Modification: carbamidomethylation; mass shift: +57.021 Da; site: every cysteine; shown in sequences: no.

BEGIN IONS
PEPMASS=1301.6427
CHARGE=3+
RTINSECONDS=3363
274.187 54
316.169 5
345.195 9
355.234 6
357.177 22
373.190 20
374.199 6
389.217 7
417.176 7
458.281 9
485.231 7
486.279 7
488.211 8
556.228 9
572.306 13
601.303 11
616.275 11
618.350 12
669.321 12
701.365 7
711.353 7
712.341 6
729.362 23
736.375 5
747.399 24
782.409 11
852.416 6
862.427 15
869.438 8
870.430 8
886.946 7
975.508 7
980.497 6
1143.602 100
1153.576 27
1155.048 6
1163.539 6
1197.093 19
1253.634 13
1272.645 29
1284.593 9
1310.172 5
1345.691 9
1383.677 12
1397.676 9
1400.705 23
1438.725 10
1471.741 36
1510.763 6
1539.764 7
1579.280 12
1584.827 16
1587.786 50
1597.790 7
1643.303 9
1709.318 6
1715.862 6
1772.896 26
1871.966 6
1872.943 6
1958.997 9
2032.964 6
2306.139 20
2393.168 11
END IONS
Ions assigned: 1143.60 -> y10; 274.19 -> y2; 1587.79 -> y30++; 1471.74 -> y13; 1272.65 -> y11; 1153.58 -> y21++; 1772.90 -> y16; 747.40 -> y6; 1400.71 -> y12; 729.36 -> b7; 357.18 -> internal LDQ; 373.19 -> b4; 2306.14 -> y21; 1197.09 -> y22++; 1584.83 -> y14; 862.43 -> y7; 1253.63 -> y23++; 572.31 -> y10++; 1383.68 -> y12-NH3; 1579.28 -> y30-NH3++; 601.30 -> b6; 2393.17 -> y22; 1438.73 -> y27++; 345.20 -> a4; 1345.69 -> y25++; 1643.30 -> y31-NH3++; 1284.59 -> b13; 458.28 -> a5; 1397.68 -> b14; 1959.00 -> y18; 975.51 -> y8; 701.37 -> a7; 486.28 -> b5; 1597.79 -> b16; 886.95 -> y16++; 389.22 -> y3; 711.35 -> b7-H2O; 1709.32 -> y32++; 1871.97 -> y17; 1510.76 -> b15; 712.34 -> b7-NH3; 1715.86 -> y15; 1310.17 -> y24++; 736.38 -> y13++; 316.17 -> b3
Candidates, best first:
1) IMAGLDQPSNGEAILSPSYSVGMLAQEPALDETKDVR [0.99]
Mods: none
Calculated monoisotopic mass: 3901.9078 Da
Error: -0.4 ppm
Intensity explained: 83%
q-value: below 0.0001
Protein's organism: Frankia alni
Residues the ladder does not order: I1-A3, P8-N10, G11-E12, P17-Y19, P28-A29, E32-K34, V36-R37

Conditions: Taxonomy: Frankia alni ACN14a. Recorded for this sample: strain: ACN14a. Proteolytic enzyme: trypsin. The spectra were recorded on Q Exactive.